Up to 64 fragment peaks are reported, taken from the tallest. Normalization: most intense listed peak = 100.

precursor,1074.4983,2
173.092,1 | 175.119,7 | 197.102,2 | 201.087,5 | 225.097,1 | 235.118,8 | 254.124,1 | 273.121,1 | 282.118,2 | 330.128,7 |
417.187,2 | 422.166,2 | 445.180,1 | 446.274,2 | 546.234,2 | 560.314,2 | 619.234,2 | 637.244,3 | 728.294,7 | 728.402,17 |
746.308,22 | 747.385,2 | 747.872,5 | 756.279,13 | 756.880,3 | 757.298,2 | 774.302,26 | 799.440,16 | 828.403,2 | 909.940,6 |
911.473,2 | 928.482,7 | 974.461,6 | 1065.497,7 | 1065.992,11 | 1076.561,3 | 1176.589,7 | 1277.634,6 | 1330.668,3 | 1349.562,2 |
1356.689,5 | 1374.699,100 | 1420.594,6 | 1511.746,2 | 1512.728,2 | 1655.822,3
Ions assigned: 175.119 -> y1 +R, 446.274 -> y4 +GTI, 560.314 -> y5 +N, 728.402 -> y7 +PA, 799.440 -> y8 +A, 928.482 -> y9 +E, 1176.589 -> y11 +TF, 1277.634 -> y12 +T, 1374.699 -> y13 +P, 1511.746 -> y14 +H, 1655.822 -> y16 +GS, 828.403 -> y16^2, 909.940 -> y17^2 +Y, 974.461 -> y18^2 +E, 201.087 -> b2 +AE, 330.128 -> b3 +E, 637.244 -> b6 +YGS, 774.302 -> b7 +H, 1349.562 -> b12, 1420.594 -> b13 +A, 1356.689 -> y13-H2O, 747.872 -> y14-NH3^2, 619.234 -> b6-H2O, 173.092 -> a2, 746.308 -> a7, 1065.497 -> parent-H2O^2, 1065.992 -> parent-NH3^2, 197.102 -> int. SH-CO, 225.097 -> int. SH, 235.118 -> int. HP, 273.121 -> int. NGT, 282.118 -> int. GSH, 445.180 -> int. YGSH
Leading candidate: AEEYGSHPTTFEAPANGTIR
Chance of being right: 99%
Close rivals: none
Modifications: none
Molecular formula: C93H138N26O33
Error: -4.6 ppm
Explained intensity: 87%
Backbone bonds with an ion: 13 of 19
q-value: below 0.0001
Organism: Ruegeria pomeroyi
Measured neutral mass: 2146.982 Da

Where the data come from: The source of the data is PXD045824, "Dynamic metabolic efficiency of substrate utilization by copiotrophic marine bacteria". Species listed for the study: Alteromonas macleodii and Ruegeria pomeroyi DSS-3. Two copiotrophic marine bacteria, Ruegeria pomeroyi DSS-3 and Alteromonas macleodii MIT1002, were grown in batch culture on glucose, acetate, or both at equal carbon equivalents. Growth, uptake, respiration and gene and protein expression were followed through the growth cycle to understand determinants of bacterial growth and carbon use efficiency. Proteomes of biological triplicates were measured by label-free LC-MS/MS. Proteins were proteolysed with trypsin. MS/MS acquired on Orbitrap Fusion.